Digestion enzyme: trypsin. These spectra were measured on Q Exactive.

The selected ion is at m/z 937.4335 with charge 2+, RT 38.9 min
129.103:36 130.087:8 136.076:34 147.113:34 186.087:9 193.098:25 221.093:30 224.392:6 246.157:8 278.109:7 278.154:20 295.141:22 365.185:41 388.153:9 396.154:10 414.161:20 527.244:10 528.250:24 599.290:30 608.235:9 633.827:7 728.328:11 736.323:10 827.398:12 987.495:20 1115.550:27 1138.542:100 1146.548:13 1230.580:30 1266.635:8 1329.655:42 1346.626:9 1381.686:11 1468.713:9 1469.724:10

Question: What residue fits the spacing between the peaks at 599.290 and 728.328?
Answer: The spacing of 129.038 matches glutamate (E), whose residue mass is 129.043.

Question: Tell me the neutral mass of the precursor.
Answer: Computed: 1872.852 Da. Method: (m/z − 1.00728) × 2.

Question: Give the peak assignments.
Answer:
| m/z | ion |
|---|---|
| 147.113 | y1 +K |
| 278.154 | y2 +M |
| 365.185 | y3 +S |
| 528.250 | y4 +Y |
| 599.290 | y5 +A |
| 728.328 | y6 +E |
| 1138.542 | y10 |
| 1266.635 | y11 +K |
| 633.827 | y11^2 |
| 1381.686 | y12 +D |
| 1468.713 | y13 +S |
| 827.398 | y15^2 +GQ |
| 221.093 | b2 +GY |
| 278.109 | b3 +G |
| 608.235 | b6 +QSD |
| 736.323 | b7 +K |
| 1146.548 | b11 |
| 1346.626 | b13 +EA |
| 129.103 | y1-H2O |
| 130.087 | y1-NH3 |
| 193.098 | a2 |
| 186.087 | internal GQ |
| 136.076 | imm(Y) |
| 1469.724 | y13 isotope |

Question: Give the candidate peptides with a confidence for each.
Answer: GYGQSDKPEAIEAYSMK
Chance of being right: 0.99

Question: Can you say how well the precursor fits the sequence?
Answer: Error -2.1 ppm vs. calculated m/z 937.4355.

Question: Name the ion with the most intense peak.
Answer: m/z 1138.542 corresponds to y10, i.e. the last 10 residues (PEAIEAYSMK), charge 1+.